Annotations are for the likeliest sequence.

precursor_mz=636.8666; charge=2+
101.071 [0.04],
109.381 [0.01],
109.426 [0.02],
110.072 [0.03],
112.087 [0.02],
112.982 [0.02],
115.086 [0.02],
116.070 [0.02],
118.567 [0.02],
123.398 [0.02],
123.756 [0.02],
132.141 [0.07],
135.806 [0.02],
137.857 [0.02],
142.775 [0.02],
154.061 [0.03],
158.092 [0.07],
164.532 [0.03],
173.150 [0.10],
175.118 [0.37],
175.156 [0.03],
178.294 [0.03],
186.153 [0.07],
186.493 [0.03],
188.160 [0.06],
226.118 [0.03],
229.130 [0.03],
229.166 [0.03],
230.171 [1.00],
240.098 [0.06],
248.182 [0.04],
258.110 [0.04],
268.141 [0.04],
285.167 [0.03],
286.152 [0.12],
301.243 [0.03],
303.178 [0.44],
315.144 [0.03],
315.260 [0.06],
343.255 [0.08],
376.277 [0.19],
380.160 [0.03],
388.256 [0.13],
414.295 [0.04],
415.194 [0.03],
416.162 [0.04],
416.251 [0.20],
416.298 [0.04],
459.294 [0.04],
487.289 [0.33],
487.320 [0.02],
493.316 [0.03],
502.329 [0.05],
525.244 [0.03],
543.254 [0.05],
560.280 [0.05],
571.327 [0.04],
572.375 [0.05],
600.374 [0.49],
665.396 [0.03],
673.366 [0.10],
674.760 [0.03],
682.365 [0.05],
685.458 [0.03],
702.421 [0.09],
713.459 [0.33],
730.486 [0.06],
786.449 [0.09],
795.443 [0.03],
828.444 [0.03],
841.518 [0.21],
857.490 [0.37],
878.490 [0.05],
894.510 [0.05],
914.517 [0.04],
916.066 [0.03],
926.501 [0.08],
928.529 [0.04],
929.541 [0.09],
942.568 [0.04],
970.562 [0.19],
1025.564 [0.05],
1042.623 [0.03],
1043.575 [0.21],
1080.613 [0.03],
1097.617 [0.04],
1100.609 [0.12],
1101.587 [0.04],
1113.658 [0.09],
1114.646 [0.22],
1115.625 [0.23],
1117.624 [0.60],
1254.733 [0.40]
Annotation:
y1 +R 175.118
y2 +Q 303.178
y4 +QE 560.280
y5 +L 673.366
y6 +L 786.449
y7 +A 857.490
b1 +(+229.16)-W 416.251
b2 +A 487.289
b3 +L 600.374
b4 +L 713.459
b5 +Q 841.518
b6 +E 970.562
y1-NH3 158.092
y2-H2O 285.167
y2-NH3 286.152
y3-NH3 415.194
y4-NH3 543.254
b7-H2O 1080.613
a1 388.256
a2 459.294
a3 572.375
a6 942.568
imm(Q) 101.071
imm(R-NH3) 112.087
whole tag 230.171
Top candidate: (+229.16)-WALLQEQR, 99%
Mods: a TMT 6/10/11-plex tag on the N-terminus | Precursor mass error: -0.2 ppm | Matched intensity: 52% | Backbone bonds with an ion: 7 of 7 | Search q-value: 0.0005 | Source protein: Keratin, type II cytoskeletal 7 (KRT86, A0A8I3PV96) | Protein positions: 123-130 | Taxon: Canis lupus

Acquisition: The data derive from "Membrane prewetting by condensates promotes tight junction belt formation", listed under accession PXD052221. The biological material was derived from Canis lupus familiaris. Sample conditions: strain: MDCK-II. Enzymatic digestion was performed using trypsin. What were the spectra measured on? Orbitrap Fusion Lumos.